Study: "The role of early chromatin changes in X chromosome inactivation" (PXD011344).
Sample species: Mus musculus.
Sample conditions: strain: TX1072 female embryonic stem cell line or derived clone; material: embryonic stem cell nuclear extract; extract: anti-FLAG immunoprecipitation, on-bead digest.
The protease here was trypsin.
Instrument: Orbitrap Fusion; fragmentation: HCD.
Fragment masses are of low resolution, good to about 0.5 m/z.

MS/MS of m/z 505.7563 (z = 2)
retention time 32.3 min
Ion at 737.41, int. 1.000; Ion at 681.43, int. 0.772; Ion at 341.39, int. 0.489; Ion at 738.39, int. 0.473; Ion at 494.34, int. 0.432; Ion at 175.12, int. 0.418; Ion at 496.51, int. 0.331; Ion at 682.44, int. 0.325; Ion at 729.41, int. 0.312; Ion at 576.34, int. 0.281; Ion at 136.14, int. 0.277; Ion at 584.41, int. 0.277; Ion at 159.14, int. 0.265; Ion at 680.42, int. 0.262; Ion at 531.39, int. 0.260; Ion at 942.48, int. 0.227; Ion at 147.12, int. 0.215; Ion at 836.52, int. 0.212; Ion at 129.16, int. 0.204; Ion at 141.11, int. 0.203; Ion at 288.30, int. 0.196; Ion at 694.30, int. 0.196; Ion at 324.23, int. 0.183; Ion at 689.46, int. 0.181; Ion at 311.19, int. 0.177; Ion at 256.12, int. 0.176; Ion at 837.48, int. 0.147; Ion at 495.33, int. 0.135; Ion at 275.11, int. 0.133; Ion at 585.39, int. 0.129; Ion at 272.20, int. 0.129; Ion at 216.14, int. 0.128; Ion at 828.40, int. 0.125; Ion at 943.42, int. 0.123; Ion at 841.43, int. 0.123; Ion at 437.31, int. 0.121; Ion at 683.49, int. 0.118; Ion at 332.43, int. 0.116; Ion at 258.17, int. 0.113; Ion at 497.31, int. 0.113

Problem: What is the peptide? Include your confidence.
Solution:
1. SSVGWGVYR, 0.99

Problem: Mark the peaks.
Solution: y3 = 437.31 | y4 = 494.34 | y5 = 680.42 | y6 = 737.41 | y7 = 836.52 | b3-H2O = 256.12 | a2 = 147.12 | b2 or y1 = 175.12 | parent-H2O(2+) = 496.51 | immonium Y = 136.14 | immonium W = 159.14 | y4 M+1 = 495.33 | y6 M+1 = 738.39 | y7 M+1 = 837.48

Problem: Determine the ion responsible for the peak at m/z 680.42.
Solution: The ion at m/z 680.42 is y5, corresponding to the last 5 residues (WGVYR), charge 1+.

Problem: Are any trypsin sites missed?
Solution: None.